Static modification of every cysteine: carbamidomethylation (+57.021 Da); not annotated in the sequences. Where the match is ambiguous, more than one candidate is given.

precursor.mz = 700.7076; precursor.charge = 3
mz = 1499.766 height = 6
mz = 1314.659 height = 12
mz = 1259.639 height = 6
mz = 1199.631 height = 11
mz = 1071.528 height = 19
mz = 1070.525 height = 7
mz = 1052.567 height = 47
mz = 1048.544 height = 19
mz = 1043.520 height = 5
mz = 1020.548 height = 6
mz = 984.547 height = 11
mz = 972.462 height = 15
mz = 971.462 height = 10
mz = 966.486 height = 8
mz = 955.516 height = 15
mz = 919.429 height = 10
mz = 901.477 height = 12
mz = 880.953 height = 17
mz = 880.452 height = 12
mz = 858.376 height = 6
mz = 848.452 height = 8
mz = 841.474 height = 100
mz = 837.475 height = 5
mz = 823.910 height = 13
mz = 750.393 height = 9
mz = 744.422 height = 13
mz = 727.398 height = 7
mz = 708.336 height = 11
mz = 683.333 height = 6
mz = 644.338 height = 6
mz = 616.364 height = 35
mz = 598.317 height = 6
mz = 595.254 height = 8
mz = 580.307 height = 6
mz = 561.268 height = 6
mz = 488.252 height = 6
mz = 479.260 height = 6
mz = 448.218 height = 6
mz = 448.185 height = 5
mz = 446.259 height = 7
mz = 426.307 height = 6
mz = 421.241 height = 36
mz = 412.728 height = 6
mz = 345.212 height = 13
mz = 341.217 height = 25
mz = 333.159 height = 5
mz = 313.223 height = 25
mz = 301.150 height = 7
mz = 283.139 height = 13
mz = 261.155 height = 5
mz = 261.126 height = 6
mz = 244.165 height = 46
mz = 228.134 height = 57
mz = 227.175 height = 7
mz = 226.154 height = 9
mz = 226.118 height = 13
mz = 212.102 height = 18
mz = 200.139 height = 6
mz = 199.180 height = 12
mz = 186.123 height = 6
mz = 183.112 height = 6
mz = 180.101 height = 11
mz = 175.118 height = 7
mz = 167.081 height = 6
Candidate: GGLILM(+15.99)GKDFPNPQGLTTPK (99%)
Molecular formula: C94H154N24O28S
Calculated monoisotopic mass: 2099.1085 Da
Matched intensity: 80%
Cleavages seen: 14 of 19
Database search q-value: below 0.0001
Protein match: Serine hydroxymethyltransferase (glyA, A5FEF4)
Species: Flavobacterium johnsoniae
Order taken from the database: G1-L3, G7-K8, G15-L16, P19-K20
Interpreted peaks: 186.123 = int. GK, 199.180 = int. LI-CO, 200.139 = a3, 212.102 = int. PN, 226.118 = int. PQ, 226.154 = y2-H2O, 227.175 = int. LI, 228.134 = b3, 244.165 = y2, 261.126 = int. LM(+15.99), 283.139 = int. PQG, 301.150 = int. GKD, 313.223 = a4, 333.159 = int. M(+15.99)GK, 341.217 = b4, 345.212 = y3, 412.728 = y8-NH3 2+, 421.241 = y8 2+, 446.259 = y4, 448.185 = int. M(+15.99)GKD, 448.218 = int. GKDF, 598.317 = int. PQGLTT, 616.364 = y6, 727.398 = y7-NH3, 744.422 = y7, 750.393 = y14 2+, 823.910 = y15 2+, 837.475 = b9-CH4SO, 841.474 = y8, 848.452 = y16-CH4SO 2+, 880.452 = y16 2+, 880.953 = y16 2+ iso1, 901.477 = b9, 955.516 = y9, 984.547 = b10-CH4SO, 1020.548 = a10, 1048.544 = b10, 1052.567 = y10, 1199.631 = y11, 1259.639 = b12, 1314.659 = y12, 1499.766 = y14

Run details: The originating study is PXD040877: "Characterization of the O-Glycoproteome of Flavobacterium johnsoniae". The biological source of the sample is Flavobacterium johnsoniae UW101. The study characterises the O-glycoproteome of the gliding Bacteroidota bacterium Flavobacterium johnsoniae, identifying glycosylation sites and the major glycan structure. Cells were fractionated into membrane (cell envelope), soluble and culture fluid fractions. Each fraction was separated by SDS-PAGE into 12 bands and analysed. Recorded for this sample: strain: UW101; extract: SDS-PAGE gel bands, trypsin digest. Digestion: trypsin. Mass spectrometer: Orbitrap Fusion Lumos.